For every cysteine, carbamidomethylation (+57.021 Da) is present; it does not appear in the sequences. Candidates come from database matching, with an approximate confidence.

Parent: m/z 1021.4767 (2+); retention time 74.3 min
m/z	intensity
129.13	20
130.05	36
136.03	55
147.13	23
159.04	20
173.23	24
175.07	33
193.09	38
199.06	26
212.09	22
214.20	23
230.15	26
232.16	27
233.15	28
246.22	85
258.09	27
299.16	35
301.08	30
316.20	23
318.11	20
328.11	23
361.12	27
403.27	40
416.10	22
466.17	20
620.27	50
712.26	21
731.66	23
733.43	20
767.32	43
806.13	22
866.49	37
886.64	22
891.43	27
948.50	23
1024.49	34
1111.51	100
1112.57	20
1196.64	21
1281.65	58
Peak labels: 136.03 = immonium Y, 175.07 = y1, 246.22 = y2, 299.16 = b3, 361.12 = y3, 620.27 = y6, 733.43 = a7, 767.32 = y7, 806.13 = y16-18(2+), 866.49 = y8, 1024.49 = y10, 1111.51 = y11, 1112.57 = y11 M+1, 1281.65 = y13
First choice: IANDSPYGLSGTVFSGDDAR
P(correct): 99%
Other possibilities: -
Modifications: none; Elemental formula: C87H132N24O33; Theoretical neutral mass: 2040.9389 Da; Precursor mass error: -0.0 ppm; Matched intensity: 48%; Cleavages seen: 10 of 19; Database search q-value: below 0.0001; Source protein: Aldehyde dehydrogenase (NAD) family protein (MSMEG_5859, A0R4J8); Order not shown by the fragments: I1-N3, D4-Y7, G8-L9, G11-T12, S15-D17

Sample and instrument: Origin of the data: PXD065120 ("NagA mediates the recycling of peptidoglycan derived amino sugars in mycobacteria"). Organism: Mycolicibacterium smegmatis. Conditions of this sample: material: whole cells; medium: Middlebrook 7H9; time: mid-exponential phase (OD600 0.8); genotype: wild type. Proteolysis was carried out with trypsin. Acquisition instrument: Orbitrap Fusion. Fragment tolerance: 0.5 m/z.